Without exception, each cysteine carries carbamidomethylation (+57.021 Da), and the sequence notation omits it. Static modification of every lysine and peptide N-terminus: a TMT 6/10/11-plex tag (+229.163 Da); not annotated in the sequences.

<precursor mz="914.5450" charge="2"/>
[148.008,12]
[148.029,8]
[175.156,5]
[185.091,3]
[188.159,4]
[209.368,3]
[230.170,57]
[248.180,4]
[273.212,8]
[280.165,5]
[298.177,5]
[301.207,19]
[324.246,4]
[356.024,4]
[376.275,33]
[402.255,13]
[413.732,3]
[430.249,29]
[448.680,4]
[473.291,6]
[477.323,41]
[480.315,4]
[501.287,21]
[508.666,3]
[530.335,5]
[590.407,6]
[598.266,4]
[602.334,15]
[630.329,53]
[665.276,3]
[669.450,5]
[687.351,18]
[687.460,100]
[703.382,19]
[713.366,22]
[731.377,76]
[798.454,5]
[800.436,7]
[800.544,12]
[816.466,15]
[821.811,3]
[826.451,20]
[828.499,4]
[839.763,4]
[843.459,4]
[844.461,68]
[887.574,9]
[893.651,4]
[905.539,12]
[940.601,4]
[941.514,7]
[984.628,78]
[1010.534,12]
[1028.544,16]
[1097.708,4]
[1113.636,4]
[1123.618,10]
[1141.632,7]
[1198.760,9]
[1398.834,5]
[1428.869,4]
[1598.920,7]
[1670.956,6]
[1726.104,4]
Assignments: y1 376.275 | y2 477.323 | y3 590.407 | y4 687.460 | y5 800.544 | y6 887.574 | y7 984.628 | y8 1097.708 | y9 1198.760 | y11 1398.834 | b1 301.207 | b2 430.249 | b3 501.287 | b4 630.329 | b5 731.377 | b6 844.461 | b7 941.514 | b8 1028.544 | b9 1141.632 | y4-H2O 669.450 | b5-H2O 713.366 | b6-H2O 826.451 | b8-H2O 1010.534 | b9-H2O 1123.618 | a1 273.212 | a2 402.255 | a3 473.291 | a4 602.334 | a5 703.382 | a6 816.466 | a9 1113.636 | precursor-H2O++ 905.539 | int(PS) 185.091 | int(LPS-H2O) 280.165 | int(LPS) 298.177 | intact tag 230.170
Candidate peptides: {"AEAETLPSLPITK": "confident"}
Calculated mass: 1827.0759 Da | Intensity explained: 85% | Bonds covered: 12 of 12 | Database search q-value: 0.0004 | Source protein: Bifunctional 3'-phosphoadenosine 5'-phosphosulfate synthase 2 (Papss2, O88428) | Position in protein: 240-252 | Precursor neutral mass: 1827.075 Da | Order not fixed by the main ion series: none

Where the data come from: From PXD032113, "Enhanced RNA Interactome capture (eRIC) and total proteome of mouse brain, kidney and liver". The sample was sourced from Mus musculus. Recorded for this sample: strain: C57BL/6J; genotype: wild type. Digestion: trypsin. Measurements were performed with Orbitrap Fusion Lumos as the instrument.